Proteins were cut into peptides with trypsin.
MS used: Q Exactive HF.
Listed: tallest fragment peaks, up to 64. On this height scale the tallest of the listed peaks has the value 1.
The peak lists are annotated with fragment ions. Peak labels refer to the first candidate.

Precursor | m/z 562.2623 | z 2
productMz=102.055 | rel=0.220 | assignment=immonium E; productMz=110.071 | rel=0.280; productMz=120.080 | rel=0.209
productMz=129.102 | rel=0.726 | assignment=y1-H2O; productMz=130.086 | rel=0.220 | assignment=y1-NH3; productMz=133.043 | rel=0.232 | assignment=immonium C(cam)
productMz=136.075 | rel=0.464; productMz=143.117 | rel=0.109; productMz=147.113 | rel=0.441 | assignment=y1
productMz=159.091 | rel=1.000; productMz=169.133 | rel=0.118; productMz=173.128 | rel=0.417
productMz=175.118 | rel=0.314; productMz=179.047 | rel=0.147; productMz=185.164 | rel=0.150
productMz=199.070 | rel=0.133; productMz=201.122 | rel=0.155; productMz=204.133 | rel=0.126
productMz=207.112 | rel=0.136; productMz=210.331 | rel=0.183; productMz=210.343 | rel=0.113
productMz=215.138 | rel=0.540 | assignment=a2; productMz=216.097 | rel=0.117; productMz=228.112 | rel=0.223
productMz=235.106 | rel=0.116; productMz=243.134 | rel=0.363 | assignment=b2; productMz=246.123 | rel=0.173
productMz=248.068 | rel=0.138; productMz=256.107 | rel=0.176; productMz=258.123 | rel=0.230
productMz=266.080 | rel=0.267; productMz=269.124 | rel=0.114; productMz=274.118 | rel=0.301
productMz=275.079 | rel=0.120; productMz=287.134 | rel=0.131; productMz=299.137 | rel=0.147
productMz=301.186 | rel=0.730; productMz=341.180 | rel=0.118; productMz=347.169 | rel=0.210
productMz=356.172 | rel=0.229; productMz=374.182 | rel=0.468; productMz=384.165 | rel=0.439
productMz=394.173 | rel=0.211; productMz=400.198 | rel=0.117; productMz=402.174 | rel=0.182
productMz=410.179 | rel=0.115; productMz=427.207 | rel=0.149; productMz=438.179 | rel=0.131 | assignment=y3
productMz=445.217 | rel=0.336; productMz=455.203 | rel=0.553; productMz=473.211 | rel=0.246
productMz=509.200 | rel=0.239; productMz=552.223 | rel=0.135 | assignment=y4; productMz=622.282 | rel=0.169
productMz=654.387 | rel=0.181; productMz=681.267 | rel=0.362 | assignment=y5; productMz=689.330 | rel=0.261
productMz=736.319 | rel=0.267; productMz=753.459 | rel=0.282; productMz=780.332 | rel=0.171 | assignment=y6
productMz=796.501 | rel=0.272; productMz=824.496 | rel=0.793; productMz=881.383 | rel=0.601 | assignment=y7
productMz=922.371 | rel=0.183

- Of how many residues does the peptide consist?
  Residues: 9.

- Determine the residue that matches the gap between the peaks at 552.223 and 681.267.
  That is a gap of 129.044, so it matches glutamate (E) (residue mass 129.043).

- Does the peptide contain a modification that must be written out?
  Yes - carbamidomethylation on C7.

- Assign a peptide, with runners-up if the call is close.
  LETVENC[+57.0215]MK - 99%

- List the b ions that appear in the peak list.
  b2.

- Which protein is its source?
  Translocation protein SEC63 homolog (LOC116287682, A0A6P8HC20, Actinia tenebrosa), residues 362 to 370.